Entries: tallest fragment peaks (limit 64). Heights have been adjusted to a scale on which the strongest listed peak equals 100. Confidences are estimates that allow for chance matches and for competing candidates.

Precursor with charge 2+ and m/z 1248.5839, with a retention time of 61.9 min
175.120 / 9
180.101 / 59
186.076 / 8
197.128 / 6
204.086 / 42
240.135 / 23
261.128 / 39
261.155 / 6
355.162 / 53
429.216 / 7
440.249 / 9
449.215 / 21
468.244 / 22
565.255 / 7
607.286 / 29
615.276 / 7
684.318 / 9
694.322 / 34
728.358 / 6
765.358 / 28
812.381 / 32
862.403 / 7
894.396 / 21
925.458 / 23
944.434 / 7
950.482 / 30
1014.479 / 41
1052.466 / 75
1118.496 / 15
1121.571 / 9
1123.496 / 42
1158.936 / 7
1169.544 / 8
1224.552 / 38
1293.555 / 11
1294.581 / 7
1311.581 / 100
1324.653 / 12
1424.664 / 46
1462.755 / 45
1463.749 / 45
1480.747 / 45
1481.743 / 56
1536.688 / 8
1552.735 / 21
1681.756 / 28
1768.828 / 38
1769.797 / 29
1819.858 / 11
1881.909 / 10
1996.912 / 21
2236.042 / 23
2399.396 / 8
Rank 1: IM[Oxidation]PAADLSEQISTAGTEASGTGNMK
Certainty: confident
Calculated mass: 2495.1520 Da; Share of listed intensity explained: 57%; Cleavages seen: 17 of 24
Assigned peaks: 197.128 is b2-CH4SO, 240.135 is internal PAA, 261.128 is b2, 355.162 is internal PAAD, 429.216 is b4, 449.215 is y4, 468.244 is internal PAADL, 607.286 is y6, 615.276 is b6, 694.322 is y7, 728.358 is b7, 765.358 is y8, 894.396 is y9, 944.434 is b9, 1052.466 is y11, 1123.496 is y12, 1224.552 is y13, 1293.555 is y14-H2O, 1294.581 is y14-NH3, 1311.581 is y14, 1424.664 is y15, 1552.735 is y16, 1681.756 is y17, 1768.828 is y18, 1881.909 is y19, 1996.912 is y20, 2236.042 is y23

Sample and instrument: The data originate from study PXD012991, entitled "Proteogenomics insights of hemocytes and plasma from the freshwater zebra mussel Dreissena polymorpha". Origin (species): Dreissena polymorpha. The proteins were cleaved with trypsin. The instrument used was Q Exactive.